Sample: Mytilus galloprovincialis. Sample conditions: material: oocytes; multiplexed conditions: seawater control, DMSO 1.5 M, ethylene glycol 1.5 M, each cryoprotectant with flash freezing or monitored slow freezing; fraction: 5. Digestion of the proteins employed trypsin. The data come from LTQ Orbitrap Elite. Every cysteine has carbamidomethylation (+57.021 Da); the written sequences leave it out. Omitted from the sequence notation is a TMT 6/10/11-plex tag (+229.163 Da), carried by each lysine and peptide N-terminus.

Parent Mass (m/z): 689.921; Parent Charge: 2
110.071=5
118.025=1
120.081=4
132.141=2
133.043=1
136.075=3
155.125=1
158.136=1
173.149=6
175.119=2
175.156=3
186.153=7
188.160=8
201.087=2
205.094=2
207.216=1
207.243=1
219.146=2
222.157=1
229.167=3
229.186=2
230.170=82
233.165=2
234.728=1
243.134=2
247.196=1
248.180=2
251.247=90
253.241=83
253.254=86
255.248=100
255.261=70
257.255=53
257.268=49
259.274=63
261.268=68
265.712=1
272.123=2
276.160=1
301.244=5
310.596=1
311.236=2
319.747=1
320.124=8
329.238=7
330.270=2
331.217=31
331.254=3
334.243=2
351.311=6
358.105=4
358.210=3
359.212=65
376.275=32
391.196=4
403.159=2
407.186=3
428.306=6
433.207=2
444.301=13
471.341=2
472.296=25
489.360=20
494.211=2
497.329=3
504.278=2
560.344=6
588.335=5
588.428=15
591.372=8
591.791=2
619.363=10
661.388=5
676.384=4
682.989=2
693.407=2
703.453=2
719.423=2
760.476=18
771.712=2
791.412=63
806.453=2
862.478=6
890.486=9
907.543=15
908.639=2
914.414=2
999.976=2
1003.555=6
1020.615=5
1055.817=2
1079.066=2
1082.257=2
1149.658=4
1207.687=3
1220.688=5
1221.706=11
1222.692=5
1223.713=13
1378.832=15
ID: EIFGN(deam)VLK, 99%
Mods: deamidation on N5
Elemental formula: C59[13C]8H109N11[15N]2O17
Explained intensity: 34%
Backbone bonds with an ion: 7 of 7
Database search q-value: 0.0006
Measured neutral mass: 1377.827 Da
Matched peaks: 230.170 = intact tag, 359.212 = b1, 791.412 = b5, 376.275 = y1, 331.217 = a1, 472.296 = b2, 489.360 = y2, 760.476 = y5, 907.543 = y6, 1378.832 = precursor, 588.428 = y3, 444.301 = a2, 619.363 = b3, 890.486 = b6, 320.124 = internal-FGN(deam), 591.372 = a3, 1003.555 = b7, 676.384 = b4, 120.081 = immonium F, 433.207 = internal-IFGN(deam), 272.123 = internal-GN(deam)V, 703.453 = y4